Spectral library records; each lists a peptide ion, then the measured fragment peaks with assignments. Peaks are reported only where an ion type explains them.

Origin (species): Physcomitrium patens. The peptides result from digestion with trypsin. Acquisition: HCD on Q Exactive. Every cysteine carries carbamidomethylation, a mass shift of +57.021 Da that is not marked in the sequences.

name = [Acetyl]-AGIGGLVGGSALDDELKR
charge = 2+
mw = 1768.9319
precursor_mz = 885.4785
175.119=14 y1
228.133=7 GIG internal
256.165=24 a3
284.160=35 b3
341.182=32 b4
398.203=100 b5
511.288=38 b6
545.340=11 y4
580.801=9 y11++
610.355=9 b7
630.331=12 y12++
775.394=10 y6
828.946=8 y17++
876.457=8 prec-H2O++
888.472=11 y7
959.502=9 y8
1103.565=19 y10
1160.596=84 y11
1259.655=44 y12
1486.769=20 y15
Posterior probability: 99%

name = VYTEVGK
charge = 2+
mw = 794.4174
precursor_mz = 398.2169
129.102=43 y1-H2O
130.086=14 y1-NH3
136.076=100 Y immonium
147.113=26 y1
186.123=8 y2-H2O
204.134=31 y2
231.097=8 TE internal
235.142=43 a2
303.202=25 y3
389.207=7 prec-H2O++
394.161=6 YTE internal
432.247=6 y4
533.293=32 y5
678.345=8 y6-H2O
696.354=22 y6
Posterior probability: 99%